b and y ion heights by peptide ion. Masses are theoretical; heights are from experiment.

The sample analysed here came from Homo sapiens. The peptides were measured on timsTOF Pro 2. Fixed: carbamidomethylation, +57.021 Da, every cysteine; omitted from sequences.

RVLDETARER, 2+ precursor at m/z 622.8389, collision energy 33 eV
304.162 [0.48] y(2) / 484.288 [1.00] b(4) / 531.300 [0.39] y(4) / 613.330 [0.33] b(5) / 632.347 [0.48] y(5) / 785.415 [0.26] b(7) / 941.516 [0.67] b(8) / 1070.559 [0.31] b(9)

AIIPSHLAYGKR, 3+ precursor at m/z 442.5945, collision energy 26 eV
303.214 [0.46] y(2) / 360.235 [0.50] y(3) / 422.743 [1.00] y(7)++ / 466.259 [0.60] y(8)++ / 514.785 [0.51] y(9)++ / 523.299 [0.38] y(4) / 571.327 [0.47] y(10)++ / 594.336 [0.97] y(5) / 707.420 [0.38] y(6) / 844.479 [0.31] y(7) /
931.511 [0.26] y(8) / 1028.564 [0.45] y(9)

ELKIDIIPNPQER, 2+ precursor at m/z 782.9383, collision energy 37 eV
304.162 [0.58] y(2) / 371.229 [0.07] b(3) / 484.313 [0.32] b(4) / 529.273 [0.25] y(4) / 599.340 [0.22] b(5) / 643.316 [0.09] y(5) / 712.424 [0.28] b(6) / 740.369 [1.00] y(6) / 825.508 [0.08] b(7) / 853.453 [0.33] y(7) /
966.537 [0.07] y(8) / 1081.564 [0.39] y(9) / 1194.648 [0.36] y(10) / 1322.743 [0.06] y(11)

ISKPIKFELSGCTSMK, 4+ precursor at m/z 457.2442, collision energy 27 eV
365.185 [0.80] y(3) / 466.233 [0.82] y(4) / 644.307 [0.22] y(11)++ / 683.285 [1.00] y(6) / 770.317 [0.22] y(7) / 1012.444 [0.43] y(9)

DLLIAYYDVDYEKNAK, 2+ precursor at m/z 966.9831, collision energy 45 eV
229.118 [0.76] b(2) / 332.193 [0.30] y(3) / 342.202 [0.86] b(3) / 455.286 [0.42] b(4) / 460.288 [0.43] y(4) / 526.324 [0.40] b(5) / 589.330 [0.30] y(5) / 689.387 [0.30] b(6) / 752.394 [0.26] y(6) / 852.450 [0.22] b(7) /
867.421 [0.26] y(7) / 966.489 [0.31] y(8) / 967.477 [1.00] b(8) / 1081.516 [0.57] y(9) / 1181.573 [0.23] b(10) / 1244.579 [0.32] y(10) / 1407.643 [0.20] y(11) / 1473.678 [0.17] b(12) / 1478.680 [0.30] y(12) / 1591.764 [0.43] y(13)

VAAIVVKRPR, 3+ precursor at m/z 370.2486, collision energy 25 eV
278.688 [0.48] y(4)++ / 355.234 [0.17] b(4) / 377.756 [0.41] y(6)++ / 434.298 [0.79] y(7)++ / 469.817 [0.68] y(8)++ / 505.335 [1.00] y(9)++ / 556.368 [0.32] y(4) / 655.436 [0.25] y(5) / 754.505 [0.18] y(6) / 867.589 [0.15] y(7)

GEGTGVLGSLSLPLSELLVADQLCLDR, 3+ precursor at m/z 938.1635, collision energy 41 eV
244.093 [0.24] b(3) / 290.146 [0.23] y(2) / 403.230 [0.36] y(3) / 495.737 [0.31] y(8)++ / 501.230 [0.63] b(6) / 545.271 [0.37] y(9)++ / 563.261 [1.00] y(4) / 601.814 [0.49] y(10)++ / 614.314 [0.11] b(7) / 671.336 [0.11] b(8) /
676.345 [0.84] y(5) / 758.368 [0.11] b(9) / 804.403 [0.11] y(6) / 822.935 [0.11] y(14)++ / 871.452 [0.12] b(10) / 919.430 [0.44] y(7) / 958.484 [0.68] b(11) / 971.519 [0.45] y(17)++ / 990.467 [0.59] y(8) / 1071.568 [0.55] b(12) /
1071.577 [0.88] y(19)++ / 1089.536 [0.36] y(9) / 1202.620 [0.53] y(10) / 1234.675 [0.12] y(23)++ / 1281.705 [0.22] b(14) / 1315.704 [0.23] y(11) / 1444.746 [0.11] y(12) / 1497.780 [0.11] b(16)

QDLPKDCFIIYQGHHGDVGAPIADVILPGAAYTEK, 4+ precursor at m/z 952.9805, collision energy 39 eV
418.711 [0.84] y(8)++ / 475.253 [0.87] y(9)++ / 540.266 [0.69] y(4) / 611.304 [0.39] y(5) / 739.362 [0.43] y(7) / 779.430 [0.98] y(15)++ / 836.415 [0.87] y(8) / 858.414 [0.97] b(14)++ / 949.499 [0.61] y(9) / 950.507 [0.71] y(19)++ /
1004.451 [0.71] b(8) / 1062.583 [0.64] y(10) / 1091.013 [1.00] b(19)++ / 1126.531 [0.62] b(20)++ / 1267.118 [0.61] b(23)++ / 1324.632 [0.59] b(24)++ / 1374.166 [0.34] b(25)++ / 1430.708 [0.46] b(26)++ / 1487.250 [0.18] b(27)++